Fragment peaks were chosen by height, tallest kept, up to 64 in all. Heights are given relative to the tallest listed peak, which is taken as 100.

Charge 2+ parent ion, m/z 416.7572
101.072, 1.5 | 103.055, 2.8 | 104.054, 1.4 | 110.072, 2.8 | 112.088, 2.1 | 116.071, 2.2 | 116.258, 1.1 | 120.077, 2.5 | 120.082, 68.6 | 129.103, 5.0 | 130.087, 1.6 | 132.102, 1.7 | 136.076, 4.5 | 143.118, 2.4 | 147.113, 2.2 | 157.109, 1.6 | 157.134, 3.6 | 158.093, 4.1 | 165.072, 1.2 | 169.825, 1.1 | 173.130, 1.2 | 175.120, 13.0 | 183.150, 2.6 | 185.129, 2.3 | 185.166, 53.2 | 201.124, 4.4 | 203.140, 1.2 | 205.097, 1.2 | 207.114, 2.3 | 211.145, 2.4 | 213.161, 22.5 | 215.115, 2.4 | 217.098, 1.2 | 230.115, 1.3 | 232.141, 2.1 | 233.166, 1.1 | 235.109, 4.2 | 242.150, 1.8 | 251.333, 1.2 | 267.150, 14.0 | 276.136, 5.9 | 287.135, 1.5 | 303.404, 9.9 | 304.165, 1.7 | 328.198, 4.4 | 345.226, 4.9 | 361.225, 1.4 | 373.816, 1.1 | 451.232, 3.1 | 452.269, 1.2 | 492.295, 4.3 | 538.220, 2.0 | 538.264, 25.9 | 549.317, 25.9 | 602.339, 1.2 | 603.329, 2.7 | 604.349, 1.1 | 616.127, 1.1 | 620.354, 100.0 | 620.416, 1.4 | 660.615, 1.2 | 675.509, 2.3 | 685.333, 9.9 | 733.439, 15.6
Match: VLAGFLGR
Confidence: confident, 99%
Calculated mass: 831.4967 Da | Precursor error: +3.8 ppm | Protein's organism: Drosophila melanogaster | Neutral mass: 831.500 Da | Peptide ends: one end was not made by the enzyme | Order taken from the database: none
Assignments: 175.120 = y1 | 232.141 = y2 | 345.226 = y3 | 492.295 = y4 | 549.317 = y5 | 620.354 = y6 | 733.439 = y7 | 213.161 = b2 | 157.109 = y1-H2O | 158.093 = y1-NH3 | 215.115 = y2-NH3 | 328.198 = y3-NH3 | 603.329 = y6-NH3 | 185.166 = a2 | 157.134 = internal LA-CO | 185.129 = internal LA | 205.097 = internal GF | 242.150 = internal LAG | 276.136 = internal AGF | 112.088 = imm(R-NH3) | 120.082 = imm(F)

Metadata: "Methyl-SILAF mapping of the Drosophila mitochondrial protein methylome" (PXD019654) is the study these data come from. The sample was sourced from Drosophila melanogaster. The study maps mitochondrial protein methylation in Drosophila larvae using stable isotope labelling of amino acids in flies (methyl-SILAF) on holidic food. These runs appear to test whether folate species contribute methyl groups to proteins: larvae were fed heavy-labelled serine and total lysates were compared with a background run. Proteins were subjected to digestion with trypsin. Acquired with HCD fragmentation.